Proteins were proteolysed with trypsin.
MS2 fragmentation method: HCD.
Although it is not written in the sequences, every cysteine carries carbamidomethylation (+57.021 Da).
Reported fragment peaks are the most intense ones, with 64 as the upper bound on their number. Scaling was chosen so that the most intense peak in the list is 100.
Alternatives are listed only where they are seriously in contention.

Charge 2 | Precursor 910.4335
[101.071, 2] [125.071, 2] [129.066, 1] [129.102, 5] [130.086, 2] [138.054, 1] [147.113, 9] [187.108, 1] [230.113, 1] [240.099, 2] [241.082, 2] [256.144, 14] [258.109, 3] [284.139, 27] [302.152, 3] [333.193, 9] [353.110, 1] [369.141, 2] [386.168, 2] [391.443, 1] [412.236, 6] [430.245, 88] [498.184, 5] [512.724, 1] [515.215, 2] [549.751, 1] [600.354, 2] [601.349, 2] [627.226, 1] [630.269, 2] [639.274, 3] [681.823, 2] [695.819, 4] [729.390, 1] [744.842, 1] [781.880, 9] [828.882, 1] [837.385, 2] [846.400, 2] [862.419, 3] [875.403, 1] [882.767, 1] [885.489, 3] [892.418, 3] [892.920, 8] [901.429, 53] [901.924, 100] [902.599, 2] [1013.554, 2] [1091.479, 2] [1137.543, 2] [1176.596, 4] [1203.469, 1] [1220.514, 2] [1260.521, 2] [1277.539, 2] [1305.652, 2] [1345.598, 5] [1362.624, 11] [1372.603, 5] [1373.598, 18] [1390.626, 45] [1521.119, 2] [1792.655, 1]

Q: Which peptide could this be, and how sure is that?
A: QEQEEYQREGIPWK
Confidence: firm, 99%
Runners-up: nothing close

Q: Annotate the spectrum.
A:
101.071: a1
129.102: y1-H2O
130.086: y1-NH3
147.113: y1
230.113: a2
240.099: b2-H2O
241.082: b2-NH3
256.144: internal PW-CO
258.109: b2
284.139: internal PW
333.193: y2
369.141: b3-NH3
386.168: b3
412.236: y3-H2O
430.245: y3
498.184: b4-NH3
515.215: b4
600.354: y5
627.226: b5-NH3
630.269: b10-H2O++
639.274: b10++
695.819: b11++
729.390: y6
781.880: y12++
828.882: b13-NH3++
837.385: b13++
846.400: y13++
885.489: y7
901.429: parent-H2O++
901.924: parent-NH3++
1013.554: y8
1091.479: b8
1176.596: y9
1203.469: b9-NH3
1220.514: b9
1260.521: b10-NH3
1277.539: b10
1305.652: y10
1362.624: a11
1372.603: b11-H2O
1373.598: b11-NH3
1390.626: b11

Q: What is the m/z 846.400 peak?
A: That's y13++ at m/z 846.400, in other words the last 13 residues (EQEEYQREGIPWK), charge 2+.

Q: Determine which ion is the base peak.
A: Peak at m/z 901.924, assigned parent-NH3++: the whole peptide after loss of ammonia.

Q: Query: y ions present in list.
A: y1, y2, y3, y5, y6, y7, y8, y9, y10, y12 and y13.

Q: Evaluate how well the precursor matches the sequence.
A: m/z calculated: 910.4341. Resulting error: -0.7 ppm.